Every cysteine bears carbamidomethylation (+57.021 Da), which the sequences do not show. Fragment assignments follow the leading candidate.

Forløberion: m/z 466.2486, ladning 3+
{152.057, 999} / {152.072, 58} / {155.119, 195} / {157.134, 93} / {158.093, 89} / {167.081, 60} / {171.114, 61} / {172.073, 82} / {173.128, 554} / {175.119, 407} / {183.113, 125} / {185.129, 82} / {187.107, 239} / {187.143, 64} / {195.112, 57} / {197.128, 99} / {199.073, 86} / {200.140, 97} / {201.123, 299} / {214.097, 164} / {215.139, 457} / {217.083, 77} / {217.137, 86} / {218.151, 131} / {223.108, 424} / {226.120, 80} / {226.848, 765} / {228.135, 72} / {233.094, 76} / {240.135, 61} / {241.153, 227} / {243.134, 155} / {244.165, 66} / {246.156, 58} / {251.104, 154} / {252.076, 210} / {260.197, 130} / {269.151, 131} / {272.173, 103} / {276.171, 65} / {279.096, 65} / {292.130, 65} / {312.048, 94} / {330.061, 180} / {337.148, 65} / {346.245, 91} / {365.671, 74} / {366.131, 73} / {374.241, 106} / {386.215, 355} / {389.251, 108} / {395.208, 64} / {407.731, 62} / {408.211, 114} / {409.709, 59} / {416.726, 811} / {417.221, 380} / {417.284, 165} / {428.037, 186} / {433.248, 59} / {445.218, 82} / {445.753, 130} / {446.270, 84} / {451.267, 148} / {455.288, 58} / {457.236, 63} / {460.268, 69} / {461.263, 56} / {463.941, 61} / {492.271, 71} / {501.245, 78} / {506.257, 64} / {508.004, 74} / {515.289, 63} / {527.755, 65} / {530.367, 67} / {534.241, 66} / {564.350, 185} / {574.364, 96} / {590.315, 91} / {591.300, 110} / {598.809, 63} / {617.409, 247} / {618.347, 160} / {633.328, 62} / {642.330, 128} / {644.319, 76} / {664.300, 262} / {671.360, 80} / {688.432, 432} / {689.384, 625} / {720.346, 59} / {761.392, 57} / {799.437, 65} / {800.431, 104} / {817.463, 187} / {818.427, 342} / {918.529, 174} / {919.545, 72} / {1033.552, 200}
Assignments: 218.151 y2 | 346.245 y3 | 417.284 y4 | 530.367 y5 | 617.409 y6 | 688.432 y7 | 918.529 y9 | 1033.552 y10 | 598.809 y11++ | 642.330 y12++ | 201.123 b2 | 200.140 y2-H2O | 633.328 y12-H2O++ | 183.113 b2-H2O | 173.128 a2
Leading candidate: LSYDTEASIAKAK
ID confidence: near certain, 99%
Mods: none; Molecular formula: C61H101N15O22; Theoretical neutral mass: 1395.7246 Da; Matched intensity: 18%; Cleavages seen: 10 of 12; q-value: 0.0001; Taxon: Escherichia coli; Precursor neutral mass: 1395.724 Da; Order taken from the database: T5-E6, A12-K13

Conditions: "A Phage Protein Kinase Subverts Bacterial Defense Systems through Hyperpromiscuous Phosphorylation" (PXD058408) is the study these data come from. The sample is from Escherichia coli. The protease used was trypsin. Peptide fragmentation: HCD.